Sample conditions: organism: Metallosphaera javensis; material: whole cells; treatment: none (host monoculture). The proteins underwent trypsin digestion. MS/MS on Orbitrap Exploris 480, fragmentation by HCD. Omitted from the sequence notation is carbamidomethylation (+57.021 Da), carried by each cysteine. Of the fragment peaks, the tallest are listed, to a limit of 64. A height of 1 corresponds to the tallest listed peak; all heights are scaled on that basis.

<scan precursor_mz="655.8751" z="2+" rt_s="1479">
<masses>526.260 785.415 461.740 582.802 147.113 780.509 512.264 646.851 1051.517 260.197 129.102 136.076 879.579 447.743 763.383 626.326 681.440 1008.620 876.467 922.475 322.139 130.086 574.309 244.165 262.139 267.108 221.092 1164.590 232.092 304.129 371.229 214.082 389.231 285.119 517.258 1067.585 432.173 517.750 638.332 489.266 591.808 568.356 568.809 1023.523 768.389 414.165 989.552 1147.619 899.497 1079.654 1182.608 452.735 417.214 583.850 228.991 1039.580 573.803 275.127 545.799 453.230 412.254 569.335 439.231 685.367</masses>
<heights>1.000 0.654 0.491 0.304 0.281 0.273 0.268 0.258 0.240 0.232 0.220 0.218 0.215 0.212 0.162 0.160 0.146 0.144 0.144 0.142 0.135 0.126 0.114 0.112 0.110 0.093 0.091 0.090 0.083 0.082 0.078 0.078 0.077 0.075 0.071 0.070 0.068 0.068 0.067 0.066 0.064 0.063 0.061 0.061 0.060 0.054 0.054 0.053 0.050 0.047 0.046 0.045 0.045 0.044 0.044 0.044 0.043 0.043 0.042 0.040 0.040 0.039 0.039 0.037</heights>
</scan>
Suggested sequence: SGSAEVVLRPAPK (prob. 0.99)
Chemical formula: C57H99N17O18 | Theoretical neutral mass: 1309.7354 Da | Backbone bonds with an ion: 10 of 12 | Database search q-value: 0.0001 | Residues the ladder does not order: S1-G2, P10-A11
Fragment assignments: 129.102 [y1-H2O], 130.086 [y1-NH3], 147.113 [y1], 214.082 [b3-H2O], 232.092 [b3], 244.165 [y2], 285.119 [b4-H2O], 412.254 [y4], 414.165 [b5-H2O], 432.173 [b5], 568.356 [y5], 574.309 [b12-NH3^2+], 583.850 [y11^2+], 681.440 [y6], 780.509 [y7], 879.579 [y8], 899.497 [b9], 1008.620 [y9], 1067.585 [b11], 1079.654 [y10], 1147.619 [b12-NH3]